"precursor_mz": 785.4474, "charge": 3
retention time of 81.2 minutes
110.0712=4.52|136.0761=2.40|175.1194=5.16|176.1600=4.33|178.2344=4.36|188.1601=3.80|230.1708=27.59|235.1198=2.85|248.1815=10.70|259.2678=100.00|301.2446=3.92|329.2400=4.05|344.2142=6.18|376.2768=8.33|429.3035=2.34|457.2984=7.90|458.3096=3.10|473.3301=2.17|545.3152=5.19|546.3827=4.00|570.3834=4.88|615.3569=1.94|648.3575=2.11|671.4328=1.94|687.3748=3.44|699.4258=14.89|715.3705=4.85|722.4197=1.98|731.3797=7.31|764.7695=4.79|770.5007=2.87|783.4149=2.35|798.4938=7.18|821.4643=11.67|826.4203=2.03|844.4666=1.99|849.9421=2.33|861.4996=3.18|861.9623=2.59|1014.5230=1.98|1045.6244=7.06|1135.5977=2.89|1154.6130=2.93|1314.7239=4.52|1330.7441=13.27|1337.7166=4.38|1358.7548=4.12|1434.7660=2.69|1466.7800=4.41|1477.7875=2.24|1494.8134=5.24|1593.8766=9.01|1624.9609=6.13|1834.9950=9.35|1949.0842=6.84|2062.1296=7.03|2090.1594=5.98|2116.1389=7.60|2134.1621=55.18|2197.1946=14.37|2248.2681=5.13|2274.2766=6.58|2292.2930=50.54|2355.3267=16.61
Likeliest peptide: [TMT6plex]-VTDADIK[TMT6plex]EYWEGLK[TMT6plex] (prob. 0.90)
Modifications: a TMT 6/10/11-plex tag on the N-terminus, a TMT 6/10/11-plex tag on K7 and a TMT 6/10/11-plex tag on K14
Molecular formula: C100[13C]12H175N20[15N]3O31
Explained intensity: 13%
Backbone bonds with an ion: 7 of 13
Protein match: Foldase protein PrsA (prsA, P24327)
Position in protein: 121-134
Precursor neutral mass: 2353.320 Da
Residues whose order the peaks leave open: T2-D3, A4-D5, K7-Y9, W10-E11, G12-L13
Fragment assignments:
cleaved tag	230.1708
y1	376.2768
b5	731.3797
b3	545.3152
b1	329.2400
y3	546.3827
a1	301.2446
y5	861.4996
y7-H2O	1135.5977
imm. Y	136.0761
b6	844.4666

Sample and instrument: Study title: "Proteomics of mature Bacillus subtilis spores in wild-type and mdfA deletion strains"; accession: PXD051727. Taxon: Bacillus subtilis PY79. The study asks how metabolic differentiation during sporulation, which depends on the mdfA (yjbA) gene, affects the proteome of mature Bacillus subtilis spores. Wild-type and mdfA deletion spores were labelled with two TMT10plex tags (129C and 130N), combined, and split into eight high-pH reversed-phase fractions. The sample: strain: PY79; material: mature spores; extract: high pH reversed-phase peptide fraction; fraction: 5. The peptides come from proteins digested with trypsin. For these measurements the instrument was Orbitrap Fusion.